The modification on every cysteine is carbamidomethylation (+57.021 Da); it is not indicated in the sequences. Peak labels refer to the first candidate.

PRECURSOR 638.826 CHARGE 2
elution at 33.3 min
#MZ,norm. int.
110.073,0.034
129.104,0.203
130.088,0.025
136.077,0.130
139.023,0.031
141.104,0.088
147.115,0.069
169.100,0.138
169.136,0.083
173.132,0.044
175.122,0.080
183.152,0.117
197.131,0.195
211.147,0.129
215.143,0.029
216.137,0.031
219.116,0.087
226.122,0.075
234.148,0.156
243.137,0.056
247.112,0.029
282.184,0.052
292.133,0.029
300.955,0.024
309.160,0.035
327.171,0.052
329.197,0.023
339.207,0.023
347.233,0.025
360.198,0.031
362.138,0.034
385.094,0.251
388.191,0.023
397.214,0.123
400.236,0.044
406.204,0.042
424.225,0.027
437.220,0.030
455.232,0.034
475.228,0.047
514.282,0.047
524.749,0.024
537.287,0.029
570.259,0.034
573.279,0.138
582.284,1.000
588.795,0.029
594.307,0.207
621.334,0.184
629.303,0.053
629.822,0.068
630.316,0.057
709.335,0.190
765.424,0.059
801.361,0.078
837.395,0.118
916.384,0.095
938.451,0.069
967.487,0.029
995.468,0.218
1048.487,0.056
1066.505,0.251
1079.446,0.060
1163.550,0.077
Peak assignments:
- internal PA-CO, 141.104
- internal PA, 169.100
- y1, 175.122
- a2, 183.152
- b2, 211.147
- internal PAG, 226.122
- b3, 282.184
- internal PAGT, 327.171
- b4, 339.207
- internal PAGTQ, 455.232
- y10-H2O²⁺, 524.749
- y4, 537.287
- internal PAGTQN[+0.9840], 570.259
- y11-H2O²⁺, 573.279
- y11²⁺, 582.284
- y5, 594.307
- precursor-H2O²⁺, 629.822
- precursor-NH3²⁺, 630.316
- y6, 709.335
- y7, 837.395
- y8, 938.451
- y9, 995.468
- y10-H2O, 1048.487
- y10, 1066.505
- y11, 1163.550
Ranking:
  IPAGTQN[+0.9840]GTNFR [confident, 99%]
Modifications: deamidation on N7; Matched intensity: 56%; Bonds covered: 9 of 11; Source protein: Chaperone protein DnaJ (dnaJ, A0A1D2LEQ7); Location: 240-251; Species: Brochothrix thermosphacta; Measured neutral mass: 1275.637 Da

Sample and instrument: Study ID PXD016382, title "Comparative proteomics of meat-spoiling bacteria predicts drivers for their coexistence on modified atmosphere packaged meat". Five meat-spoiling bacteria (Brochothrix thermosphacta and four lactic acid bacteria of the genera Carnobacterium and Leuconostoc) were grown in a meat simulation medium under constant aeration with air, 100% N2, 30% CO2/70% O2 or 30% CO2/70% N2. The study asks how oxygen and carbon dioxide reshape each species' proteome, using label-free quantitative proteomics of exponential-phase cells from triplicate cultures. Sample details: material: bacterial cells; medium: meat simulation medium; time: exponential growth phase. Digested with trypsin. Data were collected with HCD fragmentation on Q Exactive HF-X.